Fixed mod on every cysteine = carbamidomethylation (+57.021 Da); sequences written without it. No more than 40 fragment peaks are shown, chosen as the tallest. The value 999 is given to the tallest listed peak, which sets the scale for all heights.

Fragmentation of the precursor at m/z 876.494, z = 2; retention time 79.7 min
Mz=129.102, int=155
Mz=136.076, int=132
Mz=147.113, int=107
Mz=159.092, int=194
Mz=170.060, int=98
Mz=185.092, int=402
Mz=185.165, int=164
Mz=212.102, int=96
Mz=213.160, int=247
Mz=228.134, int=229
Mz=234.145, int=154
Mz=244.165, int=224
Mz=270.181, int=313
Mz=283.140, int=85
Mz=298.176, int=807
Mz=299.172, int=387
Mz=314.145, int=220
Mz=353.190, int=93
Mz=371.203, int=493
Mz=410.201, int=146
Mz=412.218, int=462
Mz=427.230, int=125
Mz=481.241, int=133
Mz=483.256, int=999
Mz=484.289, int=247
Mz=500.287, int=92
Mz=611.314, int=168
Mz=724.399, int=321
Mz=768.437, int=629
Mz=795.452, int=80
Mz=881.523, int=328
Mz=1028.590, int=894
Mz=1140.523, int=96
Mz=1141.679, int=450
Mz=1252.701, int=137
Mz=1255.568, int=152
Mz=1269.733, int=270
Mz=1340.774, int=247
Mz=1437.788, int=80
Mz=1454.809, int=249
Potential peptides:
  [+42.0106]-AALNAQIFIGNIIHSK, confident, 99%
Modified residues: acetylation on the N-terminus
Chemical formula: C80H130N22O22
Calculated monoisotopic mass: 1750.9730 Da
Share of listed intensity explained: 82%
Cleavages seen: 12 of 15
Source protein: Guanine deaminase (PSYICH_LOCUS10509, A0A9P0GC71)
Organism: Psylliodes chrysocephalus
Measured neutral mass: 1750.973 Da
Residues whose order the peaks leave open: A1-A2, G10-I12
Labelled peaks: b5 483.256, y9 1028.590, b3 298.176, y7 768.437, y3 371.203, b4 412.218, y10 1141.679, b2 185.092, internal ALN 299.172, y8 881.523, b7 724.399, a3 270.181, y11 1269.733, y13 1454.809, y12 1340.774, y4 484.289, internal LN 228.134, internal NAQ 314.145, b6 611.314, y1-H2O 129.102, y2 234.145, y11-NH3 1252.701, internal LNAQ 427.230, y1 147.113, y3-H2O 353.190, y13-NH3 1437.788

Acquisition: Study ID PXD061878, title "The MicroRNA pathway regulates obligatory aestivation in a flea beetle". Origin (species): Psylliodes chrysocephalus. The sample: material: whole body, adult females (pool of 4). The proteins underwent trypsin digestion. Instrument: Q Exactive, HCD.